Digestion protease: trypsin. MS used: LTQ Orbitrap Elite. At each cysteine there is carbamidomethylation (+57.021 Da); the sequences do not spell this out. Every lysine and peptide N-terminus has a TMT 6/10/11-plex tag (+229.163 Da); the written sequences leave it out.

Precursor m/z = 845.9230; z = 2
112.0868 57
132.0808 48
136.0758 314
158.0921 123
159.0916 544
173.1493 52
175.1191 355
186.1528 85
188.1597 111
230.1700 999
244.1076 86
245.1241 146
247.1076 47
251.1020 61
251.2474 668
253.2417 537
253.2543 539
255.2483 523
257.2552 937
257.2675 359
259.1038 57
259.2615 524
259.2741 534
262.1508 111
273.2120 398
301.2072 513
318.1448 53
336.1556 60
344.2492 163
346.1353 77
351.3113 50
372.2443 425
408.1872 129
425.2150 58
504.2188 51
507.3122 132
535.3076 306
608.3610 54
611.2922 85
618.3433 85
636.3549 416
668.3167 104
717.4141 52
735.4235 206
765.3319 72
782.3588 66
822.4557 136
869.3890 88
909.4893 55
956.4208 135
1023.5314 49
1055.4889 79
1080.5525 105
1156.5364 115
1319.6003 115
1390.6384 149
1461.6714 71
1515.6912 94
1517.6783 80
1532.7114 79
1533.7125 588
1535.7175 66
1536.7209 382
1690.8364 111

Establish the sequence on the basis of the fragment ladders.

The precursor's neutral mass is 1689.831 Da, given m/z 845.9230 and charge 2+.

y ions in order from the C-terminus, measured from water plus a proton (19.018):
y1 175.1191: +156.1013 = R
y2 262.1508: +87.0317 = S
y3 425.2150: +163.0642 = Y
y4 611.2922: +186.0772 = W
y5 668.3167: +57.0245 = G
y6 782.3588: +114.0421 = N
y7 869.3890: +87.0302 = S
y8 956.4208: +87.0318 = S
y9 1055.4889: +99.0681 = V
y10 1156.5364: +101.0475 = T
y11 1319.6003: +163.0639 = Y
y12 1390.6384: +71.0381 = A
Last y ion to MH+: 300.20 = A with the terminal +229.16

b series, N-terminal end first, starting from the mass of a proton (1.007):
b1 301.2072: +300.1999 = A with the terminal +229.16
b2 372.2443: +71.0371 = A
b3 535.3076: +163.0633 = Y
b4 636.3549: +101.0473 = T
b5 735.4235: +99.0686 = V
b6 822.4557: +87.0322 = S
b7 909.4893: +87.0336 = S
b8 1023.5314: +114.0421 = N
b9 1080.5525: +57.0211 = G

Record: peptide AAYTVSSNGWYSR, matched; mass 1689.831 Da, calculated.

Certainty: very high
Peaks accounted for:
- 175.1191: y1
- 262.1508: y2
- 425.2150: y3
- 611.2922: y4
- 668.3167: y5
- 782.3588: y6
- 869.3890: y7
- 956.4208: y8
- 1055.4889: y9
- 1156.5364: y10
- 1319.6003: y11
- 1390.6384: y12
- 301.2072: b1
- 372.2443: b2
- 535.3076: b3
- 636.3549: b4
- 735.4235: b5
- 822.4557: b6
- 909.4893: b7
- 1023.5314: b8
- 1080.5525: b9
- 158.0921: y1-NH3
- 245.1241: y2-NH3
- 408.1872: y3-NH3
- 765.3319: y6-NH3
- 618.3433: b4-H2O
- 717.4141: b5-H2O
- 273.2120: a1
- 344.2492: a2
- 507.3122: a3
- 608.3610: a4
- 1690.8364: precursor
- 244.1076: int(GW)
- 251.1020: int(YS)
- 259.1038: int(SNG)
- 318.1448: int(AYT-H2O)
- 336.1556: int(AYT)
- 346.1353: int(SSNG)
- 112.0868: immonium R-NH3
- 136.0758: immonium Y
- 159.0916: immonium W
- 230.1700: intact tag